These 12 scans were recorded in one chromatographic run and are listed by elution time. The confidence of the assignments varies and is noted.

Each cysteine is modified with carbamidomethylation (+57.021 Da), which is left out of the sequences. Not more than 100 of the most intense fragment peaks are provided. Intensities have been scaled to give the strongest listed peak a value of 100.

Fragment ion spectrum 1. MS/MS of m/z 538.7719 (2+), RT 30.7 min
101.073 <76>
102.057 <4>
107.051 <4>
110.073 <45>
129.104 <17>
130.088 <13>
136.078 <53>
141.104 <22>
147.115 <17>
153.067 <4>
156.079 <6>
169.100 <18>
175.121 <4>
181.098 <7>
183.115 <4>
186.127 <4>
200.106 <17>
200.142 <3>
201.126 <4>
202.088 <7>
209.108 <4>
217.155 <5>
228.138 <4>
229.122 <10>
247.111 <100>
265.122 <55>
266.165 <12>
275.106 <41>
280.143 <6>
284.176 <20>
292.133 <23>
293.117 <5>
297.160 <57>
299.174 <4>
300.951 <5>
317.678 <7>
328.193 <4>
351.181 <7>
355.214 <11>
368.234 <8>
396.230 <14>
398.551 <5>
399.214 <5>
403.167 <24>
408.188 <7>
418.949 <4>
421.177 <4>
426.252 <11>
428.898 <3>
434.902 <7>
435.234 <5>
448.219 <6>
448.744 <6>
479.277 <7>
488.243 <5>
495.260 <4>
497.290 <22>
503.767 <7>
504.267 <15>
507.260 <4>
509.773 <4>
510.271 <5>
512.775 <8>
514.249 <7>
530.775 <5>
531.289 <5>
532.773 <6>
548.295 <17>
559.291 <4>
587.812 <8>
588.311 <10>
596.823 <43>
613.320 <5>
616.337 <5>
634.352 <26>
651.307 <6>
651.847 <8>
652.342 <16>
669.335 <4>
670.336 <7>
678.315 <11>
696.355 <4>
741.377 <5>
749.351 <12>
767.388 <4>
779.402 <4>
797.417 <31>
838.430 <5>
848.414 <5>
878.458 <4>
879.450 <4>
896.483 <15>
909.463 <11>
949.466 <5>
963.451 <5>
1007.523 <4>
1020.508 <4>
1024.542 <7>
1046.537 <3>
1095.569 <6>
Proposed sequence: LDVATEGTDR
Reliability: fairly confident
Lower-ranked matches: none close
What each peak is: 175.121: y(1)+, 448.219: y(4)+, 678.315: y(6)+, 749.351: y(7)+, 848.414: y(8)+, 963.451: y(9)+, 229.122: b(2)+, 328.193: b(3)+, 201.126: a(2)+, 102.057: imm. E
Further peaks fit a co-eluting peptide: EYQPAQVYHAAAHK (3+), giving 147.115: y(1)+, 284.176: y(2)+, 293.117: b(2)+, 355.214: y(3)+, 421.177: b(3)+, 426.252: y(4)+, 497.290: y(5)+, 634.352: y(6)+, 797.417: y(7)+, 896.483: y(8)+, 1024.542: y(9)+

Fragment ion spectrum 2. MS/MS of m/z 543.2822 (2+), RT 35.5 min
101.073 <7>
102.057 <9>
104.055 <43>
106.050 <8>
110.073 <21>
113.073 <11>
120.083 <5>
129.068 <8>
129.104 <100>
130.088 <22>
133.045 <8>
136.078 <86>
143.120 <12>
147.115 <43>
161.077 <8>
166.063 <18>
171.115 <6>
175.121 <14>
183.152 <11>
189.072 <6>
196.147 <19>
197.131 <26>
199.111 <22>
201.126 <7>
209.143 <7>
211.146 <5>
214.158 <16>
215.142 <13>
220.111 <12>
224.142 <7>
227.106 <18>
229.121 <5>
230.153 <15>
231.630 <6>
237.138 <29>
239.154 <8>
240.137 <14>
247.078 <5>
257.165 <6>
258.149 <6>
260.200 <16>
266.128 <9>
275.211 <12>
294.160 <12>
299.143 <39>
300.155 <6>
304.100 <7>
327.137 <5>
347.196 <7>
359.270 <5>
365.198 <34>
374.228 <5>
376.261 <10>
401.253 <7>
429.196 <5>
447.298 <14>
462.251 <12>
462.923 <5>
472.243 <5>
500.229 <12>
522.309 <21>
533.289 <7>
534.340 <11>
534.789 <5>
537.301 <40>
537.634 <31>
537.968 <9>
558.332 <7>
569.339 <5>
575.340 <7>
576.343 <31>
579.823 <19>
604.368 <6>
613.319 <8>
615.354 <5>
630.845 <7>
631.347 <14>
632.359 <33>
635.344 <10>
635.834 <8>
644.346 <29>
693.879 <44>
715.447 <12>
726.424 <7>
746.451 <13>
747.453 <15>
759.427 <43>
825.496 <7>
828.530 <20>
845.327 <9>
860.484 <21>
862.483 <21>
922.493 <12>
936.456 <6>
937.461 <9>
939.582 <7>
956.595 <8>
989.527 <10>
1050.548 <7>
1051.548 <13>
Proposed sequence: YYGSFHALK
Reliability: confident
Lower-ranked matches: none close
What each peak is: 147.115: y(1)+, 260.200: y(2)+, 759.427: y(7)+, 922.493: y(8)+, 327.137: b(2)+, 129.104: y(1)-H2O+, 130.088: y(1)-NH3+, 299.143: a(2)+, 110.073: imm. H, 120.083: imm. F, 136.078: imm. Y
Further peaks fit a co-eluting peptide: VHGAPLGMDGIEATKK (3+), giving 237.138: b(2)+, 275.211: y(2)+, 294.160: b(3)+, 365.198: b(4)+, 376.261: y(3)+, 447.298: y(4)+, 462.251: b(5)+, 575.340: b(6)+, 576.343: y(5)+, 632.359: b(7)+, 746.451: y(7)+

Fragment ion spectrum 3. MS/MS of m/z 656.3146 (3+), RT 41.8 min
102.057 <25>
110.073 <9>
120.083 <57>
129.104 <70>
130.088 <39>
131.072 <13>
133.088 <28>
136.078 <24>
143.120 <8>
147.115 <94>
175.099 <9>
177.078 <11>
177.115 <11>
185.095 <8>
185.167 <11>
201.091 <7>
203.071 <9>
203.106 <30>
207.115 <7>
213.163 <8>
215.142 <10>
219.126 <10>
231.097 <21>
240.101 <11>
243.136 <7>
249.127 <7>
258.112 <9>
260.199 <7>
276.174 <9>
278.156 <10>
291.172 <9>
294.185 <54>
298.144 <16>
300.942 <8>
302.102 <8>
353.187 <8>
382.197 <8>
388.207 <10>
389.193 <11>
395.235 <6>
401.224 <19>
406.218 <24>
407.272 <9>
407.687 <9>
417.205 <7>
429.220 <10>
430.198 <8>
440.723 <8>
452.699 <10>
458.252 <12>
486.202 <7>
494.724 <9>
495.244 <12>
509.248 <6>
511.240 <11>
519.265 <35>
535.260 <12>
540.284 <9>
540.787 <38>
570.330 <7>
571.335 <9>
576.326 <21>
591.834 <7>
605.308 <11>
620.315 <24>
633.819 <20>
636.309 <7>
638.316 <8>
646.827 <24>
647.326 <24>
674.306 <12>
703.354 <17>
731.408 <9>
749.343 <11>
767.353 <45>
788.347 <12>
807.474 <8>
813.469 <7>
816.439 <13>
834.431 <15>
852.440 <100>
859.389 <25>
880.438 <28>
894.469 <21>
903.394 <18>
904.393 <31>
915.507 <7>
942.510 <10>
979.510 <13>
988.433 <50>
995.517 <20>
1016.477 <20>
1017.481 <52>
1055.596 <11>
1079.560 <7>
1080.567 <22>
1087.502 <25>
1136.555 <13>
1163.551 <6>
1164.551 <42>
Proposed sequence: MLHEYNAEVIM[Oxidation]TPMGSK
Reliability: fairly confident
Lower-ranked matches: MLHEYNAEVIMTPM[Oxidation]GSK [doubtful]
What each peak is for the leading candidate: 147.115: y(1)+, 291.172: y(3)+, 519.265: y(5)+, 620.315: y(6)+, 767.353: y(7)+, 880.438: y(8)+, 440.723: y(8)++, 979.510: y(9)+, 647.326: y(12)++, 382.197: b(3)+, 511.240: b(4)+, 674.306: b(5)+, 788.347: b(6)+, 859.389: b(7)+, 430.198: b(7)++, 988.433: b(8)+, 494.724: b(8)++, 1087.502: b(9)+, 129.104: y(1)-H2O+, 130.088: y(1)-NH3+, 703.354: y(7)-CH4SO+, 749.343: y(7)-H2O+, 816.439: y(8)-CH4SO+, 915.507: y(9)-CH4SO+, 638.316: y(12)-H2O++, 486.202: b(8)-NH3++, 102.057: imm. E, 110.073: imm. H, 136.078: imm. Y

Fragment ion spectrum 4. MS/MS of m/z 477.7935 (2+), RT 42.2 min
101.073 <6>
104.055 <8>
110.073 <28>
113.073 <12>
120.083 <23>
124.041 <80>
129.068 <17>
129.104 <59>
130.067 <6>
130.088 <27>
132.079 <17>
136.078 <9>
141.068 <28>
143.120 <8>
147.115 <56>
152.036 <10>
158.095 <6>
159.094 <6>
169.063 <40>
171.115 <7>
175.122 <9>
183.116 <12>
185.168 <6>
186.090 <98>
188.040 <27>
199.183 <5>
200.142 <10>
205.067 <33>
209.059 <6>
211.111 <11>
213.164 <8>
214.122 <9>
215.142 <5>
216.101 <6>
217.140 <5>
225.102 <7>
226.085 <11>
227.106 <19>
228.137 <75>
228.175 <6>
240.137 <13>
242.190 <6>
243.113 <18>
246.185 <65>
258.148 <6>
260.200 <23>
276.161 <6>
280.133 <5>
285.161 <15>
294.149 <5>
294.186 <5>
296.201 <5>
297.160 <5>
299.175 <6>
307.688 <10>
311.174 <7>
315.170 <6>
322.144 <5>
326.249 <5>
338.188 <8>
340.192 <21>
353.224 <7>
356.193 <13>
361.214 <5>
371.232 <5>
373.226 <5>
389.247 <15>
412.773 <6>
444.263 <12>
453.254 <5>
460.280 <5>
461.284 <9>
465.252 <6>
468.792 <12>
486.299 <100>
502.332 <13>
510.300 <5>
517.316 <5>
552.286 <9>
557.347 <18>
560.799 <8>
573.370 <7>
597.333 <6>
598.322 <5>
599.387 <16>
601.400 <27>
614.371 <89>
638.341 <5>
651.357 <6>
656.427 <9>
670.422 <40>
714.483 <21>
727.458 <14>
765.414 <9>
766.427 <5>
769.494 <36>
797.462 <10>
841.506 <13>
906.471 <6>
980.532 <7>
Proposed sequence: GQVAIPEIK
Reliability: confident
Lower-ranked matches: none close
What each peak is: 147.115: y(1)+, 260.200: y(2)+, 389.247: y(3)+, 486.299: y(4)+, 599.387: y(5)+, 670.422: y(6)+, 769.494: y(7)+, 186.090: b(2)+, 285.161: b(3)+, 356.193: b(4)+, 129.104: y(1)-H2O+, 130.088: y(1)-NH3+, 242.190: y(2)-H2O+, 371.232: y(3)-H2O+, 169.063: b(2)-NH3+, 338.188: b(4)-H2O+, 158.095: a(2)+, 468.792: prec-H2O++, 299.175: internal QVA, 340.192: internal IPE, 101.073: imm. Q
Further peaks fit a co-eluting peptide: GM[Oxidation]VNTISHLVDVK (3+), giving 205.067: b(2)+, 246.185: y(2)+, 361.214: y(3)+, 460.280: y(4)+, 573.370: y(5)+, 797.462: y(7)+

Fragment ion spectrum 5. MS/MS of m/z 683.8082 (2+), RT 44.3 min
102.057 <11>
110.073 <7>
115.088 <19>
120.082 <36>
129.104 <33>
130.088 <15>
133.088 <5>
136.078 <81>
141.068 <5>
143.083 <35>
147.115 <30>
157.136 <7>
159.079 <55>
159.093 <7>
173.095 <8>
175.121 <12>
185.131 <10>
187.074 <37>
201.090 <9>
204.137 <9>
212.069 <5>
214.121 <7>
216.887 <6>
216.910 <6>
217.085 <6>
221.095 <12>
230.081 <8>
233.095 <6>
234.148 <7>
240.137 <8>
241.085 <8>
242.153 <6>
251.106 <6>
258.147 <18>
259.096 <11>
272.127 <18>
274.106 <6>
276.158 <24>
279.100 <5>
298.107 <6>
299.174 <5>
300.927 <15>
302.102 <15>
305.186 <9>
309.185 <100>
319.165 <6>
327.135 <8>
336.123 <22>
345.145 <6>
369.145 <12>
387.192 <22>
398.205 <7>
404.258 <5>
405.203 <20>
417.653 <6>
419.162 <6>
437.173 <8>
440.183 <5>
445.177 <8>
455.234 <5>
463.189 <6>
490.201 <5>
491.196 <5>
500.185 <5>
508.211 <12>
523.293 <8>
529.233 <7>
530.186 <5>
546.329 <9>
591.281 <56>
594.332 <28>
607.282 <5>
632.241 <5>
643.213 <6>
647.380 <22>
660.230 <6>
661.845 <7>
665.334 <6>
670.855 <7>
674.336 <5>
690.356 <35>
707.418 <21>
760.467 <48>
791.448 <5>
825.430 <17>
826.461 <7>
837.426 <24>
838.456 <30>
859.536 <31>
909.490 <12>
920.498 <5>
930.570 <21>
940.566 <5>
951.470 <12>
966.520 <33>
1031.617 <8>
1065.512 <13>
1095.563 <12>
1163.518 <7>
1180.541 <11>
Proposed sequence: DADNNFVWEEK
Reliability: confident
Lower-ranked matches: none close
What each peak is: 147.115: y(1)+, 276.158: y(2)+, 405.203: y(3)+, 591.281: y(4)+, 690.356: y(5)+, 837.426: y(6)+, 951.470: y(7)+, 1065.512: y(8)+, 1180.541: y(9)+, 187.074: b(2)+, 302.102: b(3)+, 530.186: b(5)+, 129.104: y(1)-H2O+, 130.088: y(1)-NH3+, 258.147: y(2)-H2O+, 387.192: y(3)-H2O+, 1163.518: y(9)-NH3+, 660.230: b(6)-NH3+, 159.079: a(2)+, 274.106: a(3)+, 445.177: internal WEE, 491.196: internal DNNF, 102.057: imm. E, 120.082: imm. F, 159.093: imm. W
Further peaks fit a co-eluting peptide: YGDTAVLTAAVASK (2+), giving 221.095: b(2)+, 234.148: y(2)+, 305.186: y(3)+, 336.123: b(3)+, 404.258: y(4)+, 437.173: b(4)+, 508.211: b(5)+, 546.329: y(6)+, 607.282: b(6)+, 647.380: y(7)+, 760.467: y(8)+, 859.536: y(9)+, 930.570: y(10)+, 1031.617: y(11)+

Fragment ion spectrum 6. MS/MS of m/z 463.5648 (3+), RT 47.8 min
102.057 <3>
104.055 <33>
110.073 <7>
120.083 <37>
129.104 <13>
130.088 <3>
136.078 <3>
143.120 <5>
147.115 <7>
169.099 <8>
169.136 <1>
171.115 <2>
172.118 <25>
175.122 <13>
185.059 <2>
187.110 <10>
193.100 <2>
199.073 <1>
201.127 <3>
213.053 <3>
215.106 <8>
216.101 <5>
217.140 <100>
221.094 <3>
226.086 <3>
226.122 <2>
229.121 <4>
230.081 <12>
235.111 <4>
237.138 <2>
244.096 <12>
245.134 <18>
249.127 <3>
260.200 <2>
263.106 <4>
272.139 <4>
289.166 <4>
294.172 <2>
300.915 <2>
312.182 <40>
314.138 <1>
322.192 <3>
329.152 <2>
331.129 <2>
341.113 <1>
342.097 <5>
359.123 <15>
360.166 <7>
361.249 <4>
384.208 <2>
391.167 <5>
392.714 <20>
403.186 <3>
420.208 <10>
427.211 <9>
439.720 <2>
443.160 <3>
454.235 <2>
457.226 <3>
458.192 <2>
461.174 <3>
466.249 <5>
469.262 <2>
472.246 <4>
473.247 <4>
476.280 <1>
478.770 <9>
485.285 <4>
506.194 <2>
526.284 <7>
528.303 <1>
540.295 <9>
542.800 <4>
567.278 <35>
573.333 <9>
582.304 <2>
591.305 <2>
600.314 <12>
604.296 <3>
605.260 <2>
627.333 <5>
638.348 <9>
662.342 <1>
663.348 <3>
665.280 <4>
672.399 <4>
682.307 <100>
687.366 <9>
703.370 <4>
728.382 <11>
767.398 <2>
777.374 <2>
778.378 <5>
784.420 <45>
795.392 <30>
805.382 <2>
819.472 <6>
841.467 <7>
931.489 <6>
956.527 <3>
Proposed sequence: VDNEFPFIDHR
Reliability: confident
Lower-ranked matches: none close
What each peak is: 175.122: y(1)+, 312.182: y(2)+, 427.211: y(3)+, 540.295: y(4)+, 687.366: y(5)+, 784.420: y(6)+, 392.714: y(6)++, 931.489: y(7)+, 466.249: y(7)++, 215.106: b(2)+, 329.152: b(3)+, 458.192: b(4)+, 605.260: b(5)+, 294.172: y(2)-H2O+, 767.398: y(6)-NH3+, 187.110: a(2)+, 341.113: internal DNE-H2O, 359.123: internal DNE, 391.167: internal NEF, 473.247: internal PFID, 506.194: internal DNEF, 102.057: imm. E, 110.073: imm. H, 120.083: imm. F
Further peaks fit a co-eluting peptide: IGYVHFVPDTLK (3+), giving 147.115: y(1)+, 171.115: b(2)+, 260.200: y(2)+, 361.249: y(3)+, 476.280: y(4)+, 573.333: y(5)+, 672.399: y(6)+, 819.472: y(7)+, 956.527: y(8)+

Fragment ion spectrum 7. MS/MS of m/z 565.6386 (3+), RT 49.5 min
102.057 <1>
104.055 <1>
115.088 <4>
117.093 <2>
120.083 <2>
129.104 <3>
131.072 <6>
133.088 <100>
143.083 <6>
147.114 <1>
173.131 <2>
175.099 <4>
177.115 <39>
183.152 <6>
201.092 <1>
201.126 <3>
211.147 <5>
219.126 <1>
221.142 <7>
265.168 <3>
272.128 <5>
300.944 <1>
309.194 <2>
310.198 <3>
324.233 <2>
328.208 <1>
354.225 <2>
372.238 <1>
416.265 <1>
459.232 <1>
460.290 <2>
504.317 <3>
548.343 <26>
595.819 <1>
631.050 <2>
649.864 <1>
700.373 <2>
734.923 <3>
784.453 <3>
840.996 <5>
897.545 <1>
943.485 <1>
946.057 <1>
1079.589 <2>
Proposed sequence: LSMGVQSFNDDLLKK
Reliability: tentative
Lower-ranked matches: none close
What each peak is: 147.114: y(1)+, 1079.589: y(9)+, 201.126: b(2)+, 173.131: a(2)+, 104.055: imm. M, 120.083: imm. F

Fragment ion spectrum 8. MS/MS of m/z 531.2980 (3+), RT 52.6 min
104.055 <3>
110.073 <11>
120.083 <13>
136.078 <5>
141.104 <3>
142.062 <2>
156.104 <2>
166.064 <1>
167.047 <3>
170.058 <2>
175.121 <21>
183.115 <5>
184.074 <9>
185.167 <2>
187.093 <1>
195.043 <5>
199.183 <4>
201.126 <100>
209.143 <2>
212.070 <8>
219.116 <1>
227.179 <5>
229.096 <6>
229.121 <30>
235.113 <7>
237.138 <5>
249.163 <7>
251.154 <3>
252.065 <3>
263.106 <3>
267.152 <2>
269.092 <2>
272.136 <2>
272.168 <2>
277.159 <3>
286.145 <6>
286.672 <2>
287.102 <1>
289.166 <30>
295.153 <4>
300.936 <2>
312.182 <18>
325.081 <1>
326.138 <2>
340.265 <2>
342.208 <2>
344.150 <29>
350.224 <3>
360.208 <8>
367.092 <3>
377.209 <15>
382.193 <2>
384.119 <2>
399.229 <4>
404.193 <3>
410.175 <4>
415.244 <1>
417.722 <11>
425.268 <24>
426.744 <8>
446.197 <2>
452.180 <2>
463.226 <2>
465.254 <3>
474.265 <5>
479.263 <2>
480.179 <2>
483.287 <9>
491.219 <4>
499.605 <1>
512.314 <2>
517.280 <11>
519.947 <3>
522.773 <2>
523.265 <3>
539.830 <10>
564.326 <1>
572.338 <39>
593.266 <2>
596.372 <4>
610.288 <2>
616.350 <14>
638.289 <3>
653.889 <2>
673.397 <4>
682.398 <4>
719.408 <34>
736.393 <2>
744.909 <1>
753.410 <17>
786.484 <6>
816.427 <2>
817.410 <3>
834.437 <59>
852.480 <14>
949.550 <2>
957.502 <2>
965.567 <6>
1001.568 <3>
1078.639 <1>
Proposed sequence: NNGDLLIVHVIDNR
Reliability: confident
Lower-ranked matches: none close
What each peak is: 175.121: y(1)+, 289.166: y(2)+, 404.193: y(3)+, 517.280: y(4)+, 616.350: y(5)+, 753.410: y(6)+, 377.209: y(6)++, 852.480: y(7)+, 426.744: y(7)++, 965.567: y(8)+, 483.287: y(8)++, 539.830: y(9)++, 596.372: y(10)++, 653.889: y(11)++, 682.398: y(12)++, 229.096: b(2)+, 272.136: y(2)-NH3+, 673.397: y(12)-H2O++, 212.070: b(2)-NH3+, 269.092: b(3)-NH3+, 384.119: b(4)-NH3+, 610.288: b(6)-NH3+, 286.145: internal GDL, 287.102: internal NGD, 340.265: internal LLI, 342.208: internal DLL, 350.224: internal IVH, 399.229: internal GDLL, 465.254: internal HVID, 110.073: imm. H
Further peaks fit a co-eluting peptide: DLDFFIHR (2+), giving 229.121: b(2)+, 312.182: y(2)+, 344.150: b(3)+, 425.268: y(3)+, 491.219: b(4)+, 572.338: y(4)+, 638.289: b(5)+, 719.408: y(5)+, 834.437: y(6)+

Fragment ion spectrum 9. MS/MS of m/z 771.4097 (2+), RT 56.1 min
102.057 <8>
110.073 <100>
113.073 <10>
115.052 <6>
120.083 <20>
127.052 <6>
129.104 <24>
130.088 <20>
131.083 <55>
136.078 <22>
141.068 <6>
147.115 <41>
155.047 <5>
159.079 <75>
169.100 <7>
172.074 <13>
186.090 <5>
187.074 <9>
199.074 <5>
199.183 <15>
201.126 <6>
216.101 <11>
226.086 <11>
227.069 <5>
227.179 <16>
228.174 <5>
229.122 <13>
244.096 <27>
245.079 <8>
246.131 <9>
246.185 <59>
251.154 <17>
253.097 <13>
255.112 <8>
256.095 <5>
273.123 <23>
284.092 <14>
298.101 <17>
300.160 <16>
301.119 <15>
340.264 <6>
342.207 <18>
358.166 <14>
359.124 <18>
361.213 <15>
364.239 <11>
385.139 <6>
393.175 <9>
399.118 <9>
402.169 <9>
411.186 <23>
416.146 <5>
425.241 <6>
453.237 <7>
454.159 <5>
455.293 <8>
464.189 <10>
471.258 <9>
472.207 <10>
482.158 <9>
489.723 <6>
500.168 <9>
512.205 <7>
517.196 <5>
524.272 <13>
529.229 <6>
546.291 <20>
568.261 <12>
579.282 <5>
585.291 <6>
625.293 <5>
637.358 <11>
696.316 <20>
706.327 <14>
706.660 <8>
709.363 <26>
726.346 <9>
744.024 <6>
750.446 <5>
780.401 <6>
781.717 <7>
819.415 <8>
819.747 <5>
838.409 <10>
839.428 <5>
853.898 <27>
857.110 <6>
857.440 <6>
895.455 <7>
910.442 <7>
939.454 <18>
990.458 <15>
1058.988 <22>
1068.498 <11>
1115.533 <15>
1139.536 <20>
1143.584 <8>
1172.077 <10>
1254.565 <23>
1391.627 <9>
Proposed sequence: GELVSYLASQAFEK
Reliability: fairly confident
Lower-ranked matches: none close
What each peak is: 147.115: y(1)+, 709.363: y(6)+, 780.401: y(7)+, 1143.584: y(10)+, 187.074: b(2)+, 300.160: b(3)+, 129.104: y(1)-H2O+, 130.088: y(1)-NH3+, 159.079: a(2)+, 102.057: imm. E, 120.083: imm. F, 136.078: imm. Y
Further peaks fit a co-eluting peptide: TGNEDLIILHCLPAFHDAETEYGQDVK (4+), giving 246.185: y(2)+, 273.123: b(3)+, 361.213: y(3)+, 402.169: b(4)+, 517.196: b(5)+, 838.409: y(7)+, 939.454: y(8)+, 1068.498: y(9)+, 1139.536: y(10)+, 1254.565: y(11)+, 1391.627: y(12)+

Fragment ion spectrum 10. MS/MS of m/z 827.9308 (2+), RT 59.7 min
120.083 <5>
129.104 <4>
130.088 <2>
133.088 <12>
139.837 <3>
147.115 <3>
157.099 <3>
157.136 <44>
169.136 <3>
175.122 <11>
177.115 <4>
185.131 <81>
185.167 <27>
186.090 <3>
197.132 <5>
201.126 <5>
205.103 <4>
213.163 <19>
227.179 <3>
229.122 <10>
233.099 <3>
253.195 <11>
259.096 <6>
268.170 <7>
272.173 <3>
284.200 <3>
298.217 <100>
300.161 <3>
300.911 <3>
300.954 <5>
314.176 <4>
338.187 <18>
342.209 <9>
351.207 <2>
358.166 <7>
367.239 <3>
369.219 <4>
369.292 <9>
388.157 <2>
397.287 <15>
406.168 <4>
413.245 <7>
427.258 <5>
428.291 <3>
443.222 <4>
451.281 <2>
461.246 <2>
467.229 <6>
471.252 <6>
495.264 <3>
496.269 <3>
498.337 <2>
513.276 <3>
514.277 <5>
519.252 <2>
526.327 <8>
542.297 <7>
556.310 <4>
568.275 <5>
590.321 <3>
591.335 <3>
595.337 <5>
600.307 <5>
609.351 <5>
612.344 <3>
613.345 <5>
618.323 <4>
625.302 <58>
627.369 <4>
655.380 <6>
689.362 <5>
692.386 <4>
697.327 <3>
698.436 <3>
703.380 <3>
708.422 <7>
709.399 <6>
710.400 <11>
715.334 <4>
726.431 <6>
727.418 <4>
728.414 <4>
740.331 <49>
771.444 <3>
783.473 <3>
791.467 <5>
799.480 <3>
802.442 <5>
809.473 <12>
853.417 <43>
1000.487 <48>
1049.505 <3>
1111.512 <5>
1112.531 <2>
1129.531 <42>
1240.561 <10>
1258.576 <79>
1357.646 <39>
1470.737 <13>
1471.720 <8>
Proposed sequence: AILVEEFIDGTEYR
Reliability: confident
Lower-ranked matches: none close
What each peak is: 175.122: y(1)+, 338.187: y(2)+, 467.229: y(3)+, 568.275: y(4)+, 625.302: y(5)+, 740.331: y(6)+, 853.417: y(7)+, 1000.487: y(8)+, 1129.531: y(9)+, 1258.576: y(10)+, 1357.646: y(11)+, 1470.737: y(12)+, 185.131: b(2)+, 298.217: b(3)+, 397.287: b(4)+, 526.327: b(5)+, 655.380: b(6)+, 802.442: b(7)+, 1111.512: y(9)-H2O+, 1240.561: y(10)-H2O+, 157.136: a(2)+, 369.292: a(4)+, 498.337: a(5)+, 185.167: internal LV-CO, 201.126: internal VE-CO, 213.163: internal LV, 227.179: internal IL, 229.122: internal VE, 259.096: internal EE, 342.209: internal LVE, 358.166: internal VEE, 388.157: internal EEF-H2O, 406.168: internal EEF, 471.252: internal LVEE, 519.252: internal EEFI, 120.083: imm. F

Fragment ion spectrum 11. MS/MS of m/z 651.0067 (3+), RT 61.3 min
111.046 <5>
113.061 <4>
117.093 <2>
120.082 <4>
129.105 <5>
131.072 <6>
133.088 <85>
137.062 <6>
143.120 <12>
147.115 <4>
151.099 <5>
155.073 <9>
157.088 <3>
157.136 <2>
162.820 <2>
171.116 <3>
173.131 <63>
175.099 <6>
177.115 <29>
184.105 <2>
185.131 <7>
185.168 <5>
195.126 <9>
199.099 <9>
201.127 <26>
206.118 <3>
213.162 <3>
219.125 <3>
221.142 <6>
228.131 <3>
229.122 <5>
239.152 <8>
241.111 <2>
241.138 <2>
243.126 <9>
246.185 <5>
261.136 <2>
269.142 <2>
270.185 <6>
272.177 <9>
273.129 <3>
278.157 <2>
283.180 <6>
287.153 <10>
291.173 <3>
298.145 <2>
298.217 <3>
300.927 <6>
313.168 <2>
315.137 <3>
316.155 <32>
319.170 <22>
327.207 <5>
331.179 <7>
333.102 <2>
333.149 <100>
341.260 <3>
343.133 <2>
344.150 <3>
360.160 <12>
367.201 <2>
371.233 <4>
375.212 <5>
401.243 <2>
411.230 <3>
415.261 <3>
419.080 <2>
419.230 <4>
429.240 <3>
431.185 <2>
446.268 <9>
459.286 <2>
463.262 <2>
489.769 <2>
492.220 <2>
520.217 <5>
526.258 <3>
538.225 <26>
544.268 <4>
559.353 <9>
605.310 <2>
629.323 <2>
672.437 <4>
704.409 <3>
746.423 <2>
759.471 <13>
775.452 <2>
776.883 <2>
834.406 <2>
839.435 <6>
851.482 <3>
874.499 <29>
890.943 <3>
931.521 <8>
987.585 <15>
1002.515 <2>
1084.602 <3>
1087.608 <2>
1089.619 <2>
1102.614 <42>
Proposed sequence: GIIDEKAEDEFAELLMK
Reliability: fairly confident
Lower-ranked matches: none close
What each peak is: 147.115: y(1)+, 278.157: y(2)+, 704.409: y(6)+, 851.482: y(7)+, 776.883: y(13)++, 834.406: y(14)++, 890.943: y(15)++, 171.116: b(2)+, 129.105: y(1)-H2O+, 839.435: b(8)-NH3+, 143.120: a(2)+, 120.082: imm. F

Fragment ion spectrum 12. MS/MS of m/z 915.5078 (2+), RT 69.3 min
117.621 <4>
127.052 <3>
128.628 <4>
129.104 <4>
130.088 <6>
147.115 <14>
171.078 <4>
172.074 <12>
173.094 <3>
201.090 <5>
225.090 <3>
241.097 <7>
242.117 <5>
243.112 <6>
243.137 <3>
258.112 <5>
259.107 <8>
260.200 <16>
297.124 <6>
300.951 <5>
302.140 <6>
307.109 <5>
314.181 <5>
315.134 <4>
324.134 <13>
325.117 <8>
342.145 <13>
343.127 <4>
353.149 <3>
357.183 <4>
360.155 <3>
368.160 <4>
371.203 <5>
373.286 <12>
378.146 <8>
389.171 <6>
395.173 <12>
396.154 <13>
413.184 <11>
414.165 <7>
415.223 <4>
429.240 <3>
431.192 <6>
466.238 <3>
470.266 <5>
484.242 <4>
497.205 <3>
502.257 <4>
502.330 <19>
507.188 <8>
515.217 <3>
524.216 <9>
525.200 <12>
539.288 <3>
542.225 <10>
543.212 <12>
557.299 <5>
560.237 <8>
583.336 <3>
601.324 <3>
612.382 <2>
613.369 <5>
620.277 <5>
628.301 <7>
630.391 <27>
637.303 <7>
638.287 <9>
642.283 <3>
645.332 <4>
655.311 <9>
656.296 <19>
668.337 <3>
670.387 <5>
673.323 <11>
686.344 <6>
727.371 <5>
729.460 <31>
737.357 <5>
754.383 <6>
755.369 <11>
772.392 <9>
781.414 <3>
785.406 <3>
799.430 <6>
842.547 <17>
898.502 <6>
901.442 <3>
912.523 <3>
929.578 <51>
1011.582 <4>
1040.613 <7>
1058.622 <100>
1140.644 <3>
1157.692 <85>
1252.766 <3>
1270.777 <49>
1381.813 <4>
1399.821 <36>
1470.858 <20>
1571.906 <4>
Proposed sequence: GNSTAELVESLVQEIIK
Reliability: confident
Lower-ranked matches: none close
What each peak is: 147.115: y(1)+, 260.200: y(2)+, 373.286: y(3)+, 502.330: y(4)+, 630.391: y(5)+, 729.460: y(6)+, 842.547: y(7)+, 929.578: y(8)+, 1058.622: y(9)+, 1157.692: y(10)+, 1270.777: y(11)+, 1399.821: y(12)+, 1470.858: y(13)+, 1571.906: y(14)+, 172.074: b(2)+, 259.107: b(3)+, 360.155: b(4)+, 431.192: b(5)+, 560.237: b(6)+, 673.323: b(7)+, 772.392: b(8)+, 901.442: b(9)+, 129.104: y(1)-H2O+, 130.088: y(1)-NH3+, 612.382: y(5)-H2O+, 613.369: y(5)-NH3+, 1040.613: y(9)-H2O+, 1252.766: y(11)-H2O+, 1381.813: y(12)-H2O+, 241.097: b(3)-H2O+, 342.145: b(4)-H2O+, 343.127: b(4)-NH3+, 413.184: b(5)-H2O+, 414.165: b(5)-NH3+, 542.225: b(6)-H2O+, 543.212: b(6)-NH3+, 655.311: b(7)-H2O+, 656.296: b(7)-NH3+, 754.383: b(8)-H2O+, 755.369: b(8)-NH3+, 645.332: a(7)+, 173.094: internal TA, 201.090: internal AE, 243.137: internal EL, 258.112: internal QE, 302.140: internal TAE, 357.183: internal VQE, 389.171: internal STAE, 415.223: internal TAEL, 429.240: internal LVES, 470.266: internal LVQE

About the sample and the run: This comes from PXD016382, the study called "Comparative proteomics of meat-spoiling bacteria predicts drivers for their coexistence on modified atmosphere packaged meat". Recorded for this sample: material: bacterial cells; medium: meat simulation medium; time: exponential growth phase. Digestion protease: trypsin. Acquired on Q Exactive HF-X with HCD.